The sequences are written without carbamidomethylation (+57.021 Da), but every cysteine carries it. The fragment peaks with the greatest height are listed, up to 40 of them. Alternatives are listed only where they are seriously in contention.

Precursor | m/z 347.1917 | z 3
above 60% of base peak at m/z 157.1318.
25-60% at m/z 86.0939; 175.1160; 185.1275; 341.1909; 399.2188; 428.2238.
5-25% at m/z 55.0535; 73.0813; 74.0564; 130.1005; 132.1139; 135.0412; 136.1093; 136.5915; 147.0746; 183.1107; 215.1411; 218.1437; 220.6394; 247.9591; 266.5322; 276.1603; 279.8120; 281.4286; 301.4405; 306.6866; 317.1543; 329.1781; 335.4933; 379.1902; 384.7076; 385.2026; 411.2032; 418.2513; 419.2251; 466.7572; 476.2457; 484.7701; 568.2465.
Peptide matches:
1. ALSSQHQIR | 95%
Monoisotopic mass: 1038.5570 Da | Share of listed intensity explained: 43% | Bonds covered: 5 of 8 | From protein: Luminal-binding protein 5 (L484_007819, W9RWI9) | Protein positions: 305-313 | Observed mass: 1038.553 Da | Order not shown by the fragments: Q5-I8
Identified fragments: Imm-L/I (86.0939); a2 (157.1318); y1 (175.1160); b2 (185.1275); y5^2 (341.1909); y6^2 (384.7076); y7^2 (428.2238); y8-17^2 (476.2457); y8^2 (484.7701)

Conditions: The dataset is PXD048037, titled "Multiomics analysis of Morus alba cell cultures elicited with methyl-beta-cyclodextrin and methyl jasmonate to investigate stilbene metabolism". The sample was sourced from Morus alba. Conditions of this sample: material: suspension culture cells; extract: total protein, phenol extraction, tryptic digest. Protein cleavage by trypsin. Instrument: 6550 iFunnel Q-TOF LC/MS (fragmentation by CID).